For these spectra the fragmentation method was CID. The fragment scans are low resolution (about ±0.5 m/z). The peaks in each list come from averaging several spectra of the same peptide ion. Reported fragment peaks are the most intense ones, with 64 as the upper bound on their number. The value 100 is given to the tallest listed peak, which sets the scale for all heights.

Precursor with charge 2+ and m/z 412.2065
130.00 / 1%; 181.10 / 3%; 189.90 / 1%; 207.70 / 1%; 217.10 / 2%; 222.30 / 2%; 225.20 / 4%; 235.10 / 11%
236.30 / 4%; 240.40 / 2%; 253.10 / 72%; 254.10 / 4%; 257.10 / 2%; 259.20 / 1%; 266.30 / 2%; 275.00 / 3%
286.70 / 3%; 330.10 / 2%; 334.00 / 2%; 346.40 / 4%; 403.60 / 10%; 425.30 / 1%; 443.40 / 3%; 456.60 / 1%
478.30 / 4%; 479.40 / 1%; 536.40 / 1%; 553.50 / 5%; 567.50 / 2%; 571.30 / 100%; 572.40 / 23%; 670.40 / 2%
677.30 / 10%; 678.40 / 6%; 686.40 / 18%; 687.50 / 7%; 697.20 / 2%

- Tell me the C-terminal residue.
  Lysine, symbol K.

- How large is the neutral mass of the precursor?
  Computed: 822.398 Da. Method: (m/z − 1.00728) × 2.

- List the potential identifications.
  HDPQAQK
Posterior probability: 99%

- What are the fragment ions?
  y3 (346.40), y5 (571.30), y6 (686.40), b2 (253.10), b4 (478.30), b6 (677.30), b2-H2O (235.10), a2 (225.20), b4 13C (479.40), y5 13C (572.40), b6 13C (678.40), y6 13C (687.50)

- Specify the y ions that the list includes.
  y3, y5 and y6.